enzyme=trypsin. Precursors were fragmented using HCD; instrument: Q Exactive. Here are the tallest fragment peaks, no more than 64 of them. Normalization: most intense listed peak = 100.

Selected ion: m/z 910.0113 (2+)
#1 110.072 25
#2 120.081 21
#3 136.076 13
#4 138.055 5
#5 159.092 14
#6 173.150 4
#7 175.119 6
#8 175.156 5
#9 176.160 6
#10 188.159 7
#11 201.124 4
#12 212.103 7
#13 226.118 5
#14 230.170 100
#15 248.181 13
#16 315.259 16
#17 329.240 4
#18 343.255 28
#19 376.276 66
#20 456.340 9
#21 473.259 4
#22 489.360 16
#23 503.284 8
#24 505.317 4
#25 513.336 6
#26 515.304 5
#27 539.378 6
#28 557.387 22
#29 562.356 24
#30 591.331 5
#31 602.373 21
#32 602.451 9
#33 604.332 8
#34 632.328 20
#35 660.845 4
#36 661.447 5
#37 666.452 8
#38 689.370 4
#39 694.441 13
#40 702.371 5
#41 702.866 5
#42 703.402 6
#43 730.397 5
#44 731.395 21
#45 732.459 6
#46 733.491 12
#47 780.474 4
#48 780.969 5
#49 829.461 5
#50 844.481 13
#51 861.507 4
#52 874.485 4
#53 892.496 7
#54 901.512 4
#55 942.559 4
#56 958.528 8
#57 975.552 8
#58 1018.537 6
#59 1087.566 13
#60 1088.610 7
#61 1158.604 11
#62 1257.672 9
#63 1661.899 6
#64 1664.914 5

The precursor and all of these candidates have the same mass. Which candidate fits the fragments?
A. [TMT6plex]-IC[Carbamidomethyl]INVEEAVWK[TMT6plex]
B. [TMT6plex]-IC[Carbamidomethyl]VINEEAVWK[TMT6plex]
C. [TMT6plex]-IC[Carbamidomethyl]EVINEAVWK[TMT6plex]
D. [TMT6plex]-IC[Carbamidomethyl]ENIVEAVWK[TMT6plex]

[TMT6plex]-IC[Carbamidomethyl]EVINEAVWK[TMT6plex], choice C.

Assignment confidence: very high, 99%
Labelled peaks: 159.09 is Imm-W; 230.17 is whole tag; 315.26 is a1; 343.26 is b1; 376.28 is y1; 503.28 is b2; 562.36 is y2; 604.33 is a3; 632.33 is b3; 703.40 is a4; 731.40 is b4; 732.46 is y4; 844.48 is b5; 861.51 is y5; 958.53 is b6; 975.55 is y6; 1087.57 is b7; 1158.60 is b8; 1257.67 is b9